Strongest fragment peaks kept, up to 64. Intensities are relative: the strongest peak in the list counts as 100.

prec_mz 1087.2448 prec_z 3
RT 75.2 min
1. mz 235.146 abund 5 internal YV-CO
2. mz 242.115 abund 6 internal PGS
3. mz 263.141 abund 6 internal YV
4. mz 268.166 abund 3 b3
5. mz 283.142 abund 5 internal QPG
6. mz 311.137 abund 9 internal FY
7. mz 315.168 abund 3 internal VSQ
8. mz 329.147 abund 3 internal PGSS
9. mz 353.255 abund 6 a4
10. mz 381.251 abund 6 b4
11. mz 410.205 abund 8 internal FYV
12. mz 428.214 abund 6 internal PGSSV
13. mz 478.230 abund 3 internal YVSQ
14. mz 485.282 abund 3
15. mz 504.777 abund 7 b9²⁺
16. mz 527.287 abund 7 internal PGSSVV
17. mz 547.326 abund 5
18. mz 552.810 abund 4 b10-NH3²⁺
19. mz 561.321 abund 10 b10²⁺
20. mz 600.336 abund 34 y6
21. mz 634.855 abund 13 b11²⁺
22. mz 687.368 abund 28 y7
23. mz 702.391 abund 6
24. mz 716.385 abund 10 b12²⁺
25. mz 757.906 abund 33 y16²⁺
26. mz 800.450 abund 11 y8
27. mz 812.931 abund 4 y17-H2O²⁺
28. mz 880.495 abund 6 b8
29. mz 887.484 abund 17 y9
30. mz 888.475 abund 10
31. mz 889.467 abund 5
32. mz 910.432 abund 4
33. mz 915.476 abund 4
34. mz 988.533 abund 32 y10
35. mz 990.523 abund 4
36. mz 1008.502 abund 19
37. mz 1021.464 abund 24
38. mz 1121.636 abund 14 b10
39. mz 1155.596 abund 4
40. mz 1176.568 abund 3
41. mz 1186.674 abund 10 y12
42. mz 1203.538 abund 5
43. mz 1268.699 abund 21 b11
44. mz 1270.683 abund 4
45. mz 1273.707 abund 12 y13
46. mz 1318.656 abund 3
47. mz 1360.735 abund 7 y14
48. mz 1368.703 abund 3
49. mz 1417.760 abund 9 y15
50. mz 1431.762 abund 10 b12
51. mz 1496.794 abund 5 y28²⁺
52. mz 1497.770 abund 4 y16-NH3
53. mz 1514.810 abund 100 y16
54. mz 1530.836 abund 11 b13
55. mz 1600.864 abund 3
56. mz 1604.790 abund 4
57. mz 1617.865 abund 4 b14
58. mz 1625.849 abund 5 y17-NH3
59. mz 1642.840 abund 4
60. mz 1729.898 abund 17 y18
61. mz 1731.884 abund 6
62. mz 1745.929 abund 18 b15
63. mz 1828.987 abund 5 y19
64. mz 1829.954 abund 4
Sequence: IGPIKNEQQLFYVSQPGSSVVTSLSPGEAVK
Certainty: 0.99
Elemental formula: C146H235N37O47; Theoretical neutral mass: 3258.7136 Da; Share of listed intensity explained: 81%; Cleavages seen: 19 of 30; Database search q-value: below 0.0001

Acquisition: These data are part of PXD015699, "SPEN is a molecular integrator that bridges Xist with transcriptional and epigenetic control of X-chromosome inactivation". The sample was obtained from Mus musculus. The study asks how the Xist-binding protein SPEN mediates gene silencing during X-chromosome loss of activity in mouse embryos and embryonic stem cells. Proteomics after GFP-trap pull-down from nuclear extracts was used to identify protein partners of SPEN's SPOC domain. Recorded for this sample: material: nuclear extract; extract: GFP-trap immunoprecipitate. The proteins were cleaved with trypsin. MS2 spectra: HCD, acquired on Q Exactive HF-X.